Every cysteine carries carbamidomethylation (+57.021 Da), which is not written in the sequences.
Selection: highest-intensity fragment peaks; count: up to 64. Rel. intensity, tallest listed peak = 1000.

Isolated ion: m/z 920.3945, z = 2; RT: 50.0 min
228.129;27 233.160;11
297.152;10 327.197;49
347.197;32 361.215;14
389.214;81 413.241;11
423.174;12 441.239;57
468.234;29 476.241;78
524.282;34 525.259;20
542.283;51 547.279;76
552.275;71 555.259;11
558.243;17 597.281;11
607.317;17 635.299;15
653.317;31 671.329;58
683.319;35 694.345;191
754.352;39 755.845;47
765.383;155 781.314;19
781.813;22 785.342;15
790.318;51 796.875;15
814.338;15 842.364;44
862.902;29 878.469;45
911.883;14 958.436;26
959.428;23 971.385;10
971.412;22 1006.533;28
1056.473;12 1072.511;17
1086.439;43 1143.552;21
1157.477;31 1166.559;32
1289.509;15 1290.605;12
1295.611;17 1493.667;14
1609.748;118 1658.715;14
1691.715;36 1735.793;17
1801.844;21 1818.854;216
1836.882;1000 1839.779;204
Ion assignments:
parent	1839.779
b3	389.214
b4	552.275
y14 2+	790.318
y8	842.364
y10	1086.439
b6	754.352
b5	683.319
a4	524.282
y11	1157.477
y4	468.234
y9	971.412
y14-NH3 2+	781.813
y14-H2O 2+	781.314
y7	785.342
a3	361.215
parent-NH3 2+	911.883
y5	597.281
a2	233.160
Proposed peptide: FLQYMADEGGMEASYK (90%)
PTMs: none | Formula: C81H118N18O27S2 | Bonds covered: 10 of 15 | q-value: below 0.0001 | Measured neutral mass: 1838.774 Da | Residues whose order the peaks leave open: F1-L2, G10-M11, A13-K16
Probably mixed in: INVNTECQLAFAEATR (2+, m/z 918.94): b4 441.239, y4 476.241, y5 547.279, b6 671.329, y6 694.345, y7 765.383, y8 878.469, y10 1166.559, b11 1290.605, y14 1609.748

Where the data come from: Protein cleavage by trypsin.